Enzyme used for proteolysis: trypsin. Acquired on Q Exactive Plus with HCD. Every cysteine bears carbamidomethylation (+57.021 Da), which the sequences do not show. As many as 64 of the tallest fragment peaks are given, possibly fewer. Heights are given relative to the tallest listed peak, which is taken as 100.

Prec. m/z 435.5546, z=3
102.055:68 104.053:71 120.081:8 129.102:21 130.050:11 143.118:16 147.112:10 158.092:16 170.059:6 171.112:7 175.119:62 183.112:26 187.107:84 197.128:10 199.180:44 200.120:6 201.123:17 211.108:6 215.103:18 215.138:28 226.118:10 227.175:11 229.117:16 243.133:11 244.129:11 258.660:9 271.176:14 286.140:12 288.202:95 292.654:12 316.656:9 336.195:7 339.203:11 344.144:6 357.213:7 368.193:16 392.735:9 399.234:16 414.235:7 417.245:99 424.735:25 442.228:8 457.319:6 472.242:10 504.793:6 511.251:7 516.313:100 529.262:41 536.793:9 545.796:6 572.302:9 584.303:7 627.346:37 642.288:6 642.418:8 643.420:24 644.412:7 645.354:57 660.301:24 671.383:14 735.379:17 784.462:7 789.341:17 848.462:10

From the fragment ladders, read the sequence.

The precursor's neutral mass is 1303.642 Da, given m/z 435.5546 and charge 3+.

y series, reading in from the C-terminus, initial value water plus a proton (19.018):
y1 175.119: +156.101 = R
y2 288.202: +113.083 = L/I
y3 417.245: +129.043 = E
y4 516.313: +99.068 = V
y5 645.354: +129.041 = E
From the final y ion to the whole peptide (MH+): 659.30 = residues left unassigned

b fragments, read from the N-terminus, starting with one proton (1.007):
b2 244.129: +243.122 = a gap (could be D + K, or R + S, in either order)
b3 357.213: +113.084 = L/I
b4 472.242: +115.029 = D
b5 529.262: +57.020 = G
b6 660.301: +131.039 = M
b7 789.341: +129.040 = E

Together the steps give <gap 243.122>LDGMEVELR, with each open stretch written as its mass. Read L as L or I.

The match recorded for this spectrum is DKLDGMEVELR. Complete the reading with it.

243.122 Da is DK, whose residues add up to 243.122.
Total: 1303.644 Da calculated, 1303.642 Da from the precursor.

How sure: 99%
Peaks accounted for: imm E 102.055 | imm M 104.053 | y1-NH3+ 158.092 | y1+ 175.119 | y3-H2O++ 200.120 | internal LD-CO 201.123 | internal EL-CO 215.138 | b2-H2O+ 226.118 | internal LD 229.117 | internal EL 243.133 | b2+ 244.129 | y4++ 258.660 | y2-NH3+ 271.176 | internal LDG 286.140 | y2+ 288.202 | b3-H2O+ 339.203 | b3+ 357.213 | y3-H2O+ 399.234 | internal KLDG 414.235 | y3+ 417.245 | b4+ 472.242 | b5-H2O+ 511.251 | y4+ 516.313 | b5+ 529.262 | y5-H2O+ 627.346 | b6-H2O+ 642.288 | y5+ 645.354 | b6+ 660.301 | b7+ 789.341